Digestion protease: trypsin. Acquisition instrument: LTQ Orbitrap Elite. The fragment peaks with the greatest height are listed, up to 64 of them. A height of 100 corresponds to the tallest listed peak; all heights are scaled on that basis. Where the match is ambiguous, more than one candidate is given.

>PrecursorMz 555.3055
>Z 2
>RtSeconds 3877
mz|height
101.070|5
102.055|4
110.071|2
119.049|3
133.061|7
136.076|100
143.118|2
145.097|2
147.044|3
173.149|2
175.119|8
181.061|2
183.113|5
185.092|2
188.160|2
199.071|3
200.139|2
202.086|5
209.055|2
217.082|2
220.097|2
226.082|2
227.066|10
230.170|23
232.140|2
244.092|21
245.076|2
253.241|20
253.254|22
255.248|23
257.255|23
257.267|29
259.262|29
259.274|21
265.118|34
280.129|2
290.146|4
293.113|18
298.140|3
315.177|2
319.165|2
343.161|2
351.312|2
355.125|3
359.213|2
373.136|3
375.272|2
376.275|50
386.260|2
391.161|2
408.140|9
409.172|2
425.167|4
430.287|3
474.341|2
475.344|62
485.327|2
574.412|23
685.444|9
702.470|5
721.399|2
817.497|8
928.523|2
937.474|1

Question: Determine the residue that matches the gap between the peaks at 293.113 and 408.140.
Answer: It works out to 115.027, which fits aspartate (D) (residue mass 115.027).

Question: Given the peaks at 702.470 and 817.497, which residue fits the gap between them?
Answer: Subtraction gives 115.027, which matches the residue mass of aspartate (D) (115.027).

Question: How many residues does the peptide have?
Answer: 7 residues in total.

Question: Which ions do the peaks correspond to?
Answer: y1+ (376.275), y2+ (475.344), y3+ (574.412), y4+ (702.470), y5+ (817.497), b2+ (293.113), b3+ (408.140), y4-NH3+ (685.444), y6-H2O+ (928.523), a2+ (265.118), ED-CO internal (217.082), ED-H2O internal (227.066), DQ internal (244.092), ED internal (245.076), DQV internal (343.161), EDQ-H2O internal (355.125), EDQ internal (373.136), Imm-Q (101.070), Imm-E (102.055), Imm-Y (136.076), cleaved tag (230.170)

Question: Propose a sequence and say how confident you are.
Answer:
1) YEDQVVK[TMT6plex]: 98%

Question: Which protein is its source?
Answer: NADH dehydrogenase [ubiquinone] 1 alpha subcomplex subunit 7 (MGAL_10B058438, A0A8B6FLR3), residues 60 to 66.

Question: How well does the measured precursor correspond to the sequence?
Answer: That is an error of -0.3 ppm, since the calculated m/z is 555.3056.

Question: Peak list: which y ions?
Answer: y1, y2, y3, y4 and y5.